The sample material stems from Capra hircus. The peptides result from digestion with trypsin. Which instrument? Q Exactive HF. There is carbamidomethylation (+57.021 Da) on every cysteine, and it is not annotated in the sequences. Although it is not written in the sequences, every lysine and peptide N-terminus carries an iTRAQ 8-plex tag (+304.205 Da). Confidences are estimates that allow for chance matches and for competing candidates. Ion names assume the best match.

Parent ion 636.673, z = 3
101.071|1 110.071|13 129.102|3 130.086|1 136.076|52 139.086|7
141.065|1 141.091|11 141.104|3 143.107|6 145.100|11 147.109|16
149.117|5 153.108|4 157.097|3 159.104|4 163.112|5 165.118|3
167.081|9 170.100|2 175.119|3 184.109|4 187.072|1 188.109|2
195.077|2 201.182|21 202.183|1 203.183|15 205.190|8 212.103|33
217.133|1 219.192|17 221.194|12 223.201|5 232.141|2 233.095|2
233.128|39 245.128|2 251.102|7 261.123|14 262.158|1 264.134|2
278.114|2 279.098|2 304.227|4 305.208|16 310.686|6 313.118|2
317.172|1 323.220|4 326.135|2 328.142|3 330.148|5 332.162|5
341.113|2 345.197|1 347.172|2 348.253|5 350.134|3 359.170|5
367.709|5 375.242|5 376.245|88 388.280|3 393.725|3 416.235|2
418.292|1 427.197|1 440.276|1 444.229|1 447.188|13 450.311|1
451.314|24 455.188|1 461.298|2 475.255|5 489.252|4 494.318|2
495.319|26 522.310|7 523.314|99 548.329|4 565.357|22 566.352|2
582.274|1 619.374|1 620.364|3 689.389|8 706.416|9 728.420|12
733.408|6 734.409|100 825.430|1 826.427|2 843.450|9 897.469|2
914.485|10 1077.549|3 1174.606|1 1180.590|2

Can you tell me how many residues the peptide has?
A total of 11 residues.

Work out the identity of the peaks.
451.314 y1+; 565.357 y2+; 728.420 y3+; 843.450 y4+; 914.485 y5+; 1077.549 y6+; 1174.606 y7+; 376.245 b1+; 523.314 b2+; 620.364 b3+; 734.409 b4+; 1180.590 b8+; 548.329 y2-NH3+; 825.430 y4-H2O+; 826.427 y4-NH3+; 897.469 y5-NH3+; 348.253 a1+; 495.319 a2+; 706.416 a4+; 184.109 int. PN-CO; 187.072 int. AD; 212.103 int. PN; 217.133 int. FP-CO; 233.128 int. PY-CO; 245.128 int. FP; 251.102 int. DY-CO; 261.123 int. PY; 278.114 int. YN; 279.098 int. DY; 350.134 int. YAD; 359.170 int. FPN; 447.188 int. PYAD; 136.076 immonium Y; 305.208 intact tag

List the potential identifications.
{"AFPNPYADYNK": 0.99}

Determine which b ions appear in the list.
b1, b2, b3, b4 and b8.

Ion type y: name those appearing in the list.
y1, y2, y3, y4, y5, y6 and y7.

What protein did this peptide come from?
Glutathione S-transferase LANCL1 (LANCL1, A0A452EQX0), residues 5 to 15 (not unique: other genes encoding it, 1).